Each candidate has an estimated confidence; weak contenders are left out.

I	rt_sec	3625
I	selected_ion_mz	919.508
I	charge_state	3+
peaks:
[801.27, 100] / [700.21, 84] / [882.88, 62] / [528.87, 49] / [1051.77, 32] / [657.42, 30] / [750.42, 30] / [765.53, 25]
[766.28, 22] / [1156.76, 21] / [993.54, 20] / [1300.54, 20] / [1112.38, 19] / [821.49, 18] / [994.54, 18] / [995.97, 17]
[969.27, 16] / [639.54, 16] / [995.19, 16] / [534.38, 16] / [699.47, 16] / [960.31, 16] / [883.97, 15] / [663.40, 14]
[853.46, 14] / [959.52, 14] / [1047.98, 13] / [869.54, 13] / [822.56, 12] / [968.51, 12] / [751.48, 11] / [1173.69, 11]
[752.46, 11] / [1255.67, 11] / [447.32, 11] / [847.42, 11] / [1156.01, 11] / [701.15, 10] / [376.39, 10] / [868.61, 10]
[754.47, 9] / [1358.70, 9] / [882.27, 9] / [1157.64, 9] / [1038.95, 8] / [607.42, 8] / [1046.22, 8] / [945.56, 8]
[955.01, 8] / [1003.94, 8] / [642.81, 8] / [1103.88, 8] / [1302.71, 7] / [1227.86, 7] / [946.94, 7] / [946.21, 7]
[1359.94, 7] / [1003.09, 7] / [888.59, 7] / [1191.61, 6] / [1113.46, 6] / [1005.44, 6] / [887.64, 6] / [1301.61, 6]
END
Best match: [TMT6plex]-IQK[TMT6plex]LDVGADMAYATASESAK[TMT6plex]
Conf.: almost certain
Chemical formula: C112[13C]12H205N26[15N]3O38S; Monoisotopic mass: 2755.5035 Da; Backbone bonds with an ion: 11 of 19; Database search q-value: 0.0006; Neutral mass: 2755.502 Da
Fragment assignments: 376.39: y1+, 447.32: y2+, 528.87: b5++, 534.38: y3+, 663.40: y4+, 700.21: b9++, 750.42: y5+, 751.48: y5+ isotope, 765.53: b10++, 801.27: b11++ or y14++, 821.49: y6+, 882.88: b12++, 959.52: b14-H2O++, 968.51: b14++, 993.54: y8+, 995.19: b15-H2O++, 1003.94: b15++, 1112.38: b17++, 1156.76: y9+, 1157.64: y9+ isotope, 1191.61: b19++, 1358.70: y11+

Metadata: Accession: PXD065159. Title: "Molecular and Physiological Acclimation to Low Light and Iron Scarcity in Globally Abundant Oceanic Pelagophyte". The material is from Pelagomonas calceolata. Recorded for this sample: strain: CCMP1756; material: cells; medium: Aquil synthetic seawater; mixed conditions: iron replete, deplete and resupply at high and low light, day and night, plus pooled reference; fraction: 4. The peptides result from digestion with trypsin. Note that the data were acquired on LTQ Orbitrap Velos with CID fragmentation. Low-resolution MS/MS; allow 0.5 m/z on fragment masses.